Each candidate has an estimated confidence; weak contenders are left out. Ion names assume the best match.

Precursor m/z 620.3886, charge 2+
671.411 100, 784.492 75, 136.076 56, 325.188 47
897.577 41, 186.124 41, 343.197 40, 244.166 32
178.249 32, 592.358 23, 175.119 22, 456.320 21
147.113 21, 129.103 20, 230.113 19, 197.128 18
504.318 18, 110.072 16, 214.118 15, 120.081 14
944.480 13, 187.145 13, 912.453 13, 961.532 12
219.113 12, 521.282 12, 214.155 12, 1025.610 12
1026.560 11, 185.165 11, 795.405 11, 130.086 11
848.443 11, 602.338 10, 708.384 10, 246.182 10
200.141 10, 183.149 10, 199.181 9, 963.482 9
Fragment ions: 129.103: y_1-H2O+ | 130.086: y_1-NH3+ | 147.113: y_1+ | 187.145: a_2+ | 197.128: b_2-H2O+ | 230.113: int. TQ | 246.182: y_2+ | 325.188: b_3-H2O+ | 343.197: b_3+ | 456.320: y_4+ | 504.318: y_10-H2O++ | 671.411: y_7+ | 784.492: y_8+ | 897.577: y_9+
Call: ITQLIGGTPIVK
Est. probability: 0.99
Competing matches: none close
Modified residues: none
Formula: C57H102N14O16
Monoisotopic mass: 1238.7598 Da
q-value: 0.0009
Neutral mass: 1238.763 Da
Specificity: one end was not made by the enzyme

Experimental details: Sample source (organism): Moorella thermoacetica ATCC 39073. Conditions of this sample: strain: ATCC 39073. Proteolysis was carried out with trypsin. Peptides were fragmented with HCD and the spectra were recorded on Orbitrap Fusion Lumos.